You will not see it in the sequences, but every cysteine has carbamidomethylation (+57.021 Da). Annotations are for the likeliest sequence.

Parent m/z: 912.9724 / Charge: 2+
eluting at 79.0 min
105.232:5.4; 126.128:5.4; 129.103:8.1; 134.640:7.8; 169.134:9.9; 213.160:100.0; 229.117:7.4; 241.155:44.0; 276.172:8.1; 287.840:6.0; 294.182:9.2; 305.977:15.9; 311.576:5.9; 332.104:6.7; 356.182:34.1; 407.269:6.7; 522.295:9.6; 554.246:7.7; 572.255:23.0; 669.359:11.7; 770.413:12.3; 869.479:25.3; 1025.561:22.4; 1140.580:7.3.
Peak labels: 129.10 y1-H2O, 213.16 a2, 229.12 int(LD), 241.16 b2, 276.17 y2-H2O, 294.18 y2, 356.18 b3, 407.27 y3, 522.30 y4, 554.25 b5-H2O, 572.26 b5, 669.36 y5, 770.41 y6, 869.48 y7, 1025.56 y9, 1140.58 y10
Putative peptide: [+26.0157]-TLDTDLDGVVTFDLFK
Probability: 0.85
Next best: nothing close
Modified residues: an acetaldehyde adduct on the N-terminus; Error: +6.0 ppm; Matched intensity: 84%; Neutral mass: 1823.930 Da

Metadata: The sample is from Homo sapiens. The sample: run type: fraction series; material: kidney cortex biopsy, pooled; fraction: gel slice 09. Protein digestion was performed with trypsin. The data come from Q Exactive HF.